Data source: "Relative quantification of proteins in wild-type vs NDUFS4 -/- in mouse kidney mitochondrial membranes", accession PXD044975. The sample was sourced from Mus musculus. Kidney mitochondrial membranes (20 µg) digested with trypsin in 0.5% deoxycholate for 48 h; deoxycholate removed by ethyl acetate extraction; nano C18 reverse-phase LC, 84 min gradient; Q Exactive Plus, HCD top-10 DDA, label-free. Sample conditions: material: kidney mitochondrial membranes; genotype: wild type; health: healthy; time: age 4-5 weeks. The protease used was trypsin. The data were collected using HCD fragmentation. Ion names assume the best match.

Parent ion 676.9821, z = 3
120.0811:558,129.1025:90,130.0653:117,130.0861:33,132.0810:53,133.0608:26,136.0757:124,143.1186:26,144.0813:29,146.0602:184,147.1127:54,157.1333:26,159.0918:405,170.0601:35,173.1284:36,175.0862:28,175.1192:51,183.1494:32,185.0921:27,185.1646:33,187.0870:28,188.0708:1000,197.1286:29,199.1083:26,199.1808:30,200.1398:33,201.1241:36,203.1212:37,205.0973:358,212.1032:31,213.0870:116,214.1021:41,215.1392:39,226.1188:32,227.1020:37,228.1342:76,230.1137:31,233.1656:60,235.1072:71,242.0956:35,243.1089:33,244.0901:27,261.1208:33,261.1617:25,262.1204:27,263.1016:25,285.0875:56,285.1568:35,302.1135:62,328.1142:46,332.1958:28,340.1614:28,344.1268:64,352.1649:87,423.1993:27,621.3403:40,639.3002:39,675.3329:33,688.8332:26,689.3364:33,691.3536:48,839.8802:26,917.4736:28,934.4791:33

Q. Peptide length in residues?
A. Residues: 16.

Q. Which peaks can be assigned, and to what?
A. y1 +W = 205.0973, y2 +F = 352.1649, b2 +NP = 212.1032, b3 +Q = 340.1614, b6 +THL = 691.3536, b8 +KD = 934.4791, b11++ +PDM = 639.3002, b12++ +V = 688.8332, y1-H2O = 187.0870, b4-H2O = 423.1993, internal DPD = 328.1142, internal PDM = 344.1268, imm F = 120.0811, imm W = 159.0918, b12++ 13C = 689.3364

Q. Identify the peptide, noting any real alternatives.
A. NPQTHLKDPDMVWDFW
Match probability: 99%

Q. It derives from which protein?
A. Catalase (Cat, P24270), residues 171 to 186 (not unique: other genes encoding it, 1).